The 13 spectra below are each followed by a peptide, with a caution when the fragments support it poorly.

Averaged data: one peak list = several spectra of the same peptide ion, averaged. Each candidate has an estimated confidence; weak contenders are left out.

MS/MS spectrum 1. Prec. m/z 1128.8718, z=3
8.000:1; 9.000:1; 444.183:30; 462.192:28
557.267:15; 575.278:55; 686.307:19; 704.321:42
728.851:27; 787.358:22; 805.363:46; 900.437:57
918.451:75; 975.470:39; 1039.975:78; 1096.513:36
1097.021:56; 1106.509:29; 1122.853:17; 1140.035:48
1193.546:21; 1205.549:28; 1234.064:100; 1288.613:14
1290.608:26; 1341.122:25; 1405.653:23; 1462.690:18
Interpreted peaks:
- 444.183: b5-H2O
- 462.192: b5
- 557.267: b6-H2O
- 575.278: b6
- 686.307: b7-H2O
- 704.321: b7
- 728.851: y12^2+
- 787.358: b8-H2O
- 805.363: b8
- 900.437: b9-H2O
- 918.451: b9
- 975.470: b10
- 1039.975: y18^2+
- 1096.513: y19^2+
- 1097.021: y19^2+ isotope
- 1106.509: b11
- 1122.853: prec-H2O^3+
- 1140.035: y20^2+
- 1193.546: b12
- 1205.549: y21^2+
- 1234.064: y22^2+
- 1288.613: y10
- 1290.608: y23^2+
- 1341.122: y24^2+
- 1405.653: y25^2+
Assignment: TMASAIETLGMSLPYSSSTPAEDPLKLEEC(+57.02)R - probable
Modifications: carbamidomethylation on C30 | Theoretical neutral mass: 3383.5935 Da | Stretches of unproven order: T1-A5, P14-T19, P20-A21, E22-R31

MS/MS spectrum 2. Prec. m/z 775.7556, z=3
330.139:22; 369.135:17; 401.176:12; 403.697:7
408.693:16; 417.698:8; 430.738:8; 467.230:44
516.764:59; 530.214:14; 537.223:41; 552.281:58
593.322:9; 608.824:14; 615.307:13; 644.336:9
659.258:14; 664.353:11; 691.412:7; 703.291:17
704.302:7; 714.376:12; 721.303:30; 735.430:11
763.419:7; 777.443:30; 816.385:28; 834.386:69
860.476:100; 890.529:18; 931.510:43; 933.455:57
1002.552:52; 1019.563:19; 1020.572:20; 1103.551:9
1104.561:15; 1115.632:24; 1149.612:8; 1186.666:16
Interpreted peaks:
- 430.738: y8^2+
- 593.322: y5
- 615.307: int PVAAEF
- 664.353: y6
- 763.419: y7
- 860.476: y8
- 931.510: y9
- 1002.552: y10
- 1115.632: y11
- 1186.666: y12
Assignment: TMENPAPSIVVAIAAPVAAEFVK - probable
Modifications: none | Theoretical neutral mass: 2324.2450 Da | Stretches of unproven order: T1-V11, A19-K23

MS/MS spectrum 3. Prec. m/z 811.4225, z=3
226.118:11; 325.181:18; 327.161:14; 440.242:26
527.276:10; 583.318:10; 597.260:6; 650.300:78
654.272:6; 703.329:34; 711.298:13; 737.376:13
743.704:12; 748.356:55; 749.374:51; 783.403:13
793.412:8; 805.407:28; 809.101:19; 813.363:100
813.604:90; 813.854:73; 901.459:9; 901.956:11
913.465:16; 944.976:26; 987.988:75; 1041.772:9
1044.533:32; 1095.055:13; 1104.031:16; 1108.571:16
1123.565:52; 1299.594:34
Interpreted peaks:
- 226.118: b3-H2O
- 325.181: int INP
- 327.161: b4-H2O
- 440.242: b5-H2O
- 527.276: b6-H2O
- 583.318: y5
- 749.374: y21^3+
- 783.403: y7
- 793.412: y14^2+
- 805.407: prec-H2O^3+
- 987.988: y18^2+
- 1044.533: y19^2+
- 1095.055: y20^2+
- 1108.571: y10
- 1123.565: y21^2+
Assignment: SVGTISSSQLHINPDLAEAHSLR - probable
Modifications: none | Theoretical neutral mass: 2431.2455 Da | Stretches of unproven order: S1-V2, S6-Q9, L10-N13, P14-L16, A17-E18, A19-R23

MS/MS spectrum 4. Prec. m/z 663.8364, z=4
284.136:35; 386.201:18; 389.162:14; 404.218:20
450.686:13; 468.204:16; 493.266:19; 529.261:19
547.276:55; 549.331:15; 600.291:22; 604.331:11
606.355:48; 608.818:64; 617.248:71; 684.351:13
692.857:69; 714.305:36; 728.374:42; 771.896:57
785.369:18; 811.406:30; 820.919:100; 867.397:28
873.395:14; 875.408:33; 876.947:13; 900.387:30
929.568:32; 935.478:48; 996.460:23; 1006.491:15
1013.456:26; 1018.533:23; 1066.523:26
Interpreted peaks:
- 284.136: int PW
- 386.201: y3-H2O
- 389.162: b4
- 404.218: y3
- 468.204: b5-H2O
- 547.276: y16^3+
- 600.291: y11-NH3^2+
- 608.818: y11^2+
- 617.248: b6
- 684.351: y13-NH3^2+
- 692.857: y13^2+
- 714.305: b7
- 728.374: y14^2+
- 771.896: y15^2+
- 811.406: y16-H2O^2+
- 876.947: y17^2+
- 900.387: b8
- 1013.456: b9
- 1018.533: y19^2+
- 1066.523: b21-H2O^2+
Assignment: TAESPMPWLPSAPAPGHAHTLVEQK - probable
Modifications: none | Theoretical neutral mass: 2651.3166 Da | Stretches of unproven order: T1-S4, P5-M6, P13-A14, P15-V22, E23-K25

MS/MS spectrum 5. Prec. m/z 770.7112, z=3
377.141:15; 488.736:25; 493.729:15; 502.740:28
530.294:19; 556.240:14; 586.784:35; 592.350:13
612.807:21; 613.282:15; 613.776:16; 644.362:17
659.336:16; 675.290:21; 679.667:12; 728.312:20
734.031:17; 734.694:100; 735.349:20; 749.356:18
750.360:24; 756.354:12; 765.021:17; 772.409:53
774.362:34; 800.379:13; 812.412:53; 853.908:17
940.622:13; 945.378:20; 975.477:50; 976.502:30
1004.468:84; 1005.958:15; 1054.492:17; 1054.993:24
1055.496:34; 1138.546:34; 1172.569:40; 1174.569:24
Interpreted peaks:
- 493.729: y10-H2O^2+
- 502.740: y10^2+
- 586.784: y12^2+
- 675.290: y6-NH3
- 749.356: y7
- 765.021: prec-NH3^3+
- 812.412: b7
- 975.477: b8
- 1004.468: y10
- 1138.546: b9
- 1172.569: y12
Assignment: THTPLVYYYPAPGTGSFAPDR - probable
Modifications: none | Theoretical neutral mass: 2309.1117 Da | Stretches of unproven order: T1-Y7, P10-A11, P12-T14, G15-R21

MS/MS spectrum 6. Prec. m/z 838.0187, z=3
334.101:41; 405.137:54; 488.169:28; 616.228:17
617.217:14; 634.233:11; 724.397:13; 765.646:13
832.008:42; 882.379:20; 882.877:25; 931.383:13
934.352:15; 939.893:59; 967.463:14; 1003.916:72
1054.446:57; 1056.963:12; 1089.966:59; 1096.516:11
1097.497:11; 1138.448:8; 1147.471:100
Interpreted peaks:
- 334.101: b3
- 405.137: b4
- 488.169: b5-H2O
- 616.228: b6-H2O
- 617.217: b6-NH3
- 634.233: b6
- 832.008: prec-H2O^3+
- 882.379: y16^2+
- 882.877: y16^2+ isotope
- 931.383: y17-NH3^2+
- 934.352: b9
- 939.893: y17^2+
- 967.463: y9
- 1003.916: y18^2+
- 1054.446: y19^2+
- 1089.966: y20^2+
- 1096.516: y10
- 1138.448: y21-H2O^2+
- 1147.471: y21^2+
Assignment: SMDATQN(+0.98)GQTHDEEEDFGTGTIK - favoured; SMDATQNGQ(+0.98)THDEEEDFGTGTIK - outside chance

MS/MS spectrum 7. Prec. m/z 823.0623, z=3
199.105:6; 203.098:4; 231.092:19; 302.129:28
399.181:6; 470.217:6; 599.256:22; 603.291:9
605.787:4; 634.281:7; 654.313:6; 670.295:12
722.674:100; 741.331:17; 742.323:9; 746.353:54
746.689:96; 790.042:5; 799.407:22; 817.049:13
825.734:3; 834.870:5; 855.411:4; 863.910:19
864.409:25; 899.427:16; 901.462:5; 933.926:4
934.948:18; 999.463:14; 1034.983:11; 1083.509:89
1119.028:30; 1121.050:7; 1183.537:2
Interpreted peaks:
- 199.105: int TP
- 203.098: a2
- 231.092: b2
- 302.129: b3
- 399.181: b4
- 470.217: b5
- 599.256: b6
- 603.291: y5
- 670.295: b7
- 722.674: y20^3+
- 741.331: b8
- 742.323: b8 isotope
- 746.353: y21^3+
- 746.689: y21^3+ isotope
- 799.407: y7
- 817.049: prec-H2O^3+
- 834.870: b16^2+
- 863.910: y15^2+
- 864.409: y15^2+ isotope
- 899.427: y16^2+
- 934.948: y17^2+
- 999.463: y18^2+
- 1034.983: y19^2+
- 1083.509: y20^2+
- 1119.028: y21^2+
- 1183.537: y22^2+
Assignment: TEAPAEAAPEEVKDETPVPEETK - probable
Modifications: none | Theoretical neutral mass: 2466.1650 Da | Stretches of unproven order: P9-T16, P17-V18, P19-K23

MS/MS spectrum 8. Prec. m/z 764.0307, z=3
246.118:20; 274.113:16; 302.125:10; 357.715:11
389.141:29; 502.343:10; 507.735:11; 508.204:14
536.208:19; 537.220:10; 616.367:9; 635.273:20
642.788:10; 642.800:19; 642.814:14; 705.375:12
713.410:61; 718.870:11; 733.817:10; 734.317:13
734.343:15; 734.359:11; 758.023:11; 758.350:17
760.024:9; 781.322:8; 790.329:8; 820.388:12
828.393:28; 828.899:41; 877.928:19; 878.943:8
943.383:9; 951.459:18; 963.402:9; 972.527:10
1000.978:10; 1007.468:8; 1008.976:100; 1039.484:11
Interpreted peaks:
- 246.118: a2
- 274.113: b2
- 389.141: b3
- 536.208: b4
- 537.220: b4 isotope
- 635.273: b5
- 713.410: y7
- 734.343: y13-H2O^2+
- 758.023: prec-H2O^3+
- 758.350: prec-NH3^3+
- 828.393: y15^2+
- 828.899: y15^2+ isotope
- 877.928: y16^2+
- 951.459: y17^2+
- 1008.976: y18^2+
Assignment: SWDFVGLHYNDDQPN(+0.98)GLLAK - probable
Modifications: deamidation on N15 | Theoretical neutral mass: 2289.0702 Da | Stretches of unproven order: S1-W2, G6-Q13, P14-K20

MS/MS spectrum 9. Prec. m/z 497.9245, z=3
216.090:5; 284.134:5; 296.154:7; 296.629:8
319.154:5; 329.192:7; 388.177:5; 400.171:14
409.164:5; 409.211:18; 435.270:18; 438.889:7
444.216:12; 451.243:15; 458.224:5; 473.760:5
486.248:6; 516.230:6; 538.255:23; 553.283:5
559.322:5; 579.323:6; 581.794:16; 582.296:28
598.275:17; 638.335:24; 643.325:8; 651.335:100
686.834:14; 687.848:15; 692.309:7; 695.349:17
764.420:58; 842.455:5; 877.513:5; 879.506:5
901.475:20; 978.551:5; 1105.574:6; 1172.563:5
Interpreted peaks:
- 435.270: y3
- 451.243: y7^2+
- 553.283: y9^2+
- 581.794: y10^2+
- 638.335: y11^2+
- 651.335: y5
- 686.834: y12-H2O^2+
- 764.420: y6
- 901.475: y7
- 1105.574: y9
Assignment: TN(+0.98)IGGFHITDFLR - secure
Modifications: deamidation on N2 | Theoretical neutral mass: 1490.7518 Da | Stretches of unproven order: T1-N2, G5-F6, T9-D10, F11-R13

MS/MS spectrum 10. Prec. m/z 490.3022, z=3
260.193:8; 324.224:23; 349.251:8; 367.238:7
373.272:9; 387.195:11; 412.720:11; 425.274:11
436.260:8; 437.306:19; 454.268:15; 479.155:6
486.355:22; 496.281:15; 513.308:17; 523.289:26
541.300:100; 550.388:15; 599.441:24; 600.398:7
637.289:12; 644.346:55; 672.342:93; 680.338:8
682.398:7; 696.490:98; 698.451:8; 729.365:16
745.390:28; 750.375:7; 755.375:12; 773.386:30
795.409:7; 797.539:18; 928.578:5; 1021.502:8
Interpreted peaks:
- 260.193: y2
- 324.224: int PLI
- 367.238: b3
- 373.272: y3
- 387.195: b7^2+
- 425.274: int TPLI
- 436.260: b4-H2O
- 437.306: int PLII
- 454.268: b4
- 486.355: y4
- 513.308: a5
- 523.289: b5-H2O
- 541.300: b5
- 550.388: int PLIIL
- 599.441: y5
- 644.346: a6
- 672.342: b6
- 696.490: y6
- 745.390: a7
- 755.375: b7-H2O
- 773.386: b7
- 797.539: y7
- 928.578: y8
Assignment: RPLSSMTPLIILK - secure
Modifications: none | Theoretical neutral mass: 1467.8847 Da | Stretches of unproven order: R1-L3, L12-K13

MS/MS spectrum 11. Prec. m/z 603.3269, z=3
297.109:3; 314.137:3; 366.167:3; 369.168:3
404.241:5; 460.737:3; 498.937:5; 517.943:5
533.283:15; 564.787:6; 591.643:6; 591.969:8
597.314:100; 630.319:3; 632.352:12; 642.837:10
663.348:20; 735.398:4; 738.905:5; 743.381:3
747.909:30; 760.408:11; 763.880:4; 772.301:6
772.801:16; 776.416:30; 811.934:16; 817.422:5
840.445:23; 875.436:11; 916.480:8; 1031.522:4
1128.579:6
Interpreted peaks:
- 297.109: b4-NH3
- 314.137: b4
- 369.168: int PGVD
- 404.241: y4
- 517.943: y15^3+
- 533.283: y5
- 564.787: y11^2+
- 597.314: prec-H2O^3+
- 632.352: y6
- 642.837: y12^2+
- 663.348: b7-NH3
- 738.905: y14-H2O^2+
- 743.381: y7-NH3
- 747.909: y14^2+
- 760.408: y7
- 776.416: y15^2+
- 811.934: y16^2+
- 817.422: b9-NH3
- 840.445: y17^2+
- 875.436: y8
- 916.480: b10-NH3
- 1031.522: y10
- 1128.579: y11
Assignment: QGAGPLRPGVDQVEGTVK - secure
Modifications: none | Theoretical neutral mass: 1806.9588 Da | Stretches of unproven order: P5-L6, G9-V10, G15-K18

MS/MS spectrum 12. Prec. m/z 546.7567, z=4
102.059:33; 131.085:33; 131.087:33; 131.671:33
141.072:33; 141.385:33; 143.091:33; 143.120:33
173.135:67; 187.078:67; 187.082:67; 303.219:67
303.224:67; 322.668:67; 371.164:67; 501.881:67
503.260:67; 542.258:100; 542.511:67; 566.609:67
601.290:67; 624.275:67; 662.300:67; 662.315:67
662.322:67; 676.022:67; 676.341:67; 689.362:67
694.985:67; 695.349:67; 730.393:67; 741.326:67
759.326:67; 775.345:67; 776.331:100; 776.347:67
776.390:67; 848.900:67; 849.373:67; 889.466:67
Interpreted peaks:
- 131.085: a2
- 141.072: b2-H2O
- 303.219: y2
- 322.668: y5-H2O^2+
- 371.164: b4-H2O
- 542.258: prec-H2O^4+
- 542.511: prec-NH3^4+
- 662.315: y5
- 694.985: y18^3+
- 759.326: y6-NH3
- 775.345: y13^2+
- 776.347: y6
- 848.900: y14^2+
- 889.466: y7
Assignment: TGETVFDKDSTNLNEDDKR - probable
Modifications: none | Theoretical neutral mass: 2182.9978 Da | Stretches of unproven order: G2-V5, D7-N12, E15-D17, K18-R19

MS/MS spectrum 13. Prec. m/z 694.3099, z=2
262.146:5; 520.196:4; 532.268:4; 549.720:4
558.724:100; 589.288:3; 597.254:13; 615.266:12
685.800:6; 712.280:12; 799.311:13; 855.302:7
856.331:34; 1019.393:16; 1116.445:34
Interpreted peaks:
- 262.146: y2
- 520.196: int PYGSN(+0.98)
- 532.268: b5
- 549.720: y10-H2O^2+
- 558.724: y10^2+
- 589.288: b6
- 597.254: y5
- 615.266: y11^2+
- 712.280: y6
- 799.311: y7
- 856.331: y8
- 1019.393: y9
- 1116.445: y10
Assignment: TGLPYGSN(+0.98)GYDSR - secure
Modifications: deamidation on N8 | Theoretical neutral mass: 1386.6052 Da | Stretches of unproven order: T1-G2, G9-D11, S12-R13

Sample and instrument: The sample comes from Zea mays. These are CID spectra.